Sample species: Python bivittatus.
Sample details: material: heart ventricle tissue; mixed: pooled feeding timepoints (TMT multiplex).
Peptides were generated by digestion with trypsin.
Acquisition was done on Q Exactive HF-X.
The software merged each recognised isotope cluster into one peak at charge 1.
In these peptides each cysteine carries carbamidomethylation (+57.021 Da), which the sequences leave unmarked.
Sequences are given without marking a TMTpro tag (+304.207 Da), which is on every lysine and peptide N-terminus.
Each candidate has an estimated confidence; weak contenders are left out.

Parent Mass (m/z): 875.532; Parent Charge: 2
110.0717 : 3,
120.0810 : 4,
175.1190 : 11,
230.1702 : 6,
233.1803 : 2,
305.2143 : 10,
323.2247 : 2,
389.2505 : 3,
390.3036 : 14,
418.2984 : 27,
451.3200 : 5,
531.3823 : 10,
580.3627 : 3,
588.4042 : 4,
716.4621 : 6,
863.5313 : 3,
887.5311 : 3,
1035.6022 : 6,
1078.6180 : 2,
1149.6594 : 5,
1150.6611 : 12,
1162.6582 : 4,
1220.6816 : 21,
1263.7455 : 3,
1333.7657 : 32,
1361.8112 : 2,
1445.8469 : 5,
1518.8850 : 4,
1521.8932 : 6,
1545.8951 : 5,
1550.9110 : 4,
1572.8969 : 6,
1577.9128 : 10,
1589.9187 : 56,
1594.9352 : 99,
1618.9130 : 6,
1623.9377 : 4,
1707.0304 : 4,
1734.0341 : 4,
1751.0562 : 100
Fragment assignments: 175.1190 = y1 +R, 389.2505 = y3 +TI, 887.5311 = y8, 1162.6582 = y10 +QF, 418.2984 = b1 +I, 531.3823 = b2 +L, 588.4042 = b3 +G, 716.4621 = b4 +Q, 863.5313 = b5 +F, 1078.6180 = b7 +TN, 1149.6594 = b8 +A, 1361.8112 = b10 +LV, 390.3036 = a1, 120.0810 = imm(F), 305.2143 = whole tag
Peptide candidates:
* ILGQFTNALVTIR (0.99)
PTMs: only the fixed ones; Formula: C74[13C]7H137N19[15N]2O21; Calculated mass: 1749.0473 Da; Explained intensity: 21%; Cleavages seen: 9 of 12; Source protein: Protein-serine/threonine kinase (PDK2, A0A9F2KU46); Species: Python bivittatus